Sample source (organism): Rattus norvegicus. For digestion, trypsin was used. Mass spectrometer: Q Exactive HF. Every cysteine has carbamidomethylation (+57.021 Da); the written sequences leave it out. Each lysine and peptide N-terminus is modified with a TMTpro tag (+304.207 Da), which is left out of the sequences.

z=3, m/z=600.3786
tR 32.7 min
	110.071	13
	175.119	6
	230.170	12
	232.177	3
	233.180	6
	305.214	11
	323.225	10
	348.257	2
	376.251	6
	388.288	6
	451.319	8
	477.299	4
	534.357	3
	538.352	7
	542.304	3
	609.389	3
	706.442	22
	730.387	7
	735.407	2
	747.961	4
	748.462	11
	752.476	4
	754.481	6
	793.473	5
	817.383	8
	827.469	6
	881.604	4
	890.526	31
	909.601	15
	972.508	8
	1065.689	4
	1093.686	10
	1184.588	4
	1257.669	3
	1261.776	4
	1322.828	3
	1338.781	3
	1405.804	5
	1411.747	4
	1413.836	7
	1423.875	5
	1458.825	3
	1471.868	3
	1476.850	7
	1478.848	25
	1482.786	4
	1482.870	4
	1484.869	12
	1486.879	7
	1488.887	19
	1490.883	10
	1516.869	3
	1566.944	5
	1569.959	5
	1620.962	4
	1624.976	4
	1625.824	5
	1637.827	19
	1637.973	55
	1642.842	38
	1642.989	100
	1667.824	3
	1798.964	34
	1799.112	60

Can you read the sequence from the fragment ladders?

A precursor at m/z 600.3786 with charge 3+ means a neutral mass of 1798.114 Da.

y fragments, read from the C-terminus, starting with one water and one proton (19.018):
y1 451.319: +432.301 = K(+304.21)
y2 538.352: +87.033 = S
y3 609.389: +71.037 = A
y4 706.442: +97.053 = P
y5 793.473: +87.031 = S
y6 890.526: +97.053 = P
y7 1322.828: +432.302 = K(+304.21)
y8 1423.875: +101.047 = T
Gap between the last y ion and the whole peptide (MH+): 375.25 = A with the terminal +304.21

b series (read from the N-terminus; start 1.007, a proton):
b1 376.251: +375.244 = A with the terminal +304.21
b2 477.299: +101.048 = T
b3 909.601: +432.302 = K(+304.21)
b5 1093.686: +184.085 = a gap consistent with P + S
b7 1261.776: +168.090 = a gap consistent with A + P
Spacing between the final b ion and MH+ minus water: 519.33 = a gap consistent with K(+304.21) + S

Spectrum assigned to ATKPSPASK (calc. 1798.113 Da).

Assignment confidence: firm, 99%
What each peak is:
whole tag	305.214
a1	348.257
b1	376.251
y1	451.319
b2	477.299
y2	538.352
y3	609.389
y4	706.442
y5	793.473
a3	881.604
y6	890.526
b3	909.601
a5	1065.689
b5	1093.686
b7	1261.776
y7	1322.828
y8	1423.875
parent	1799.112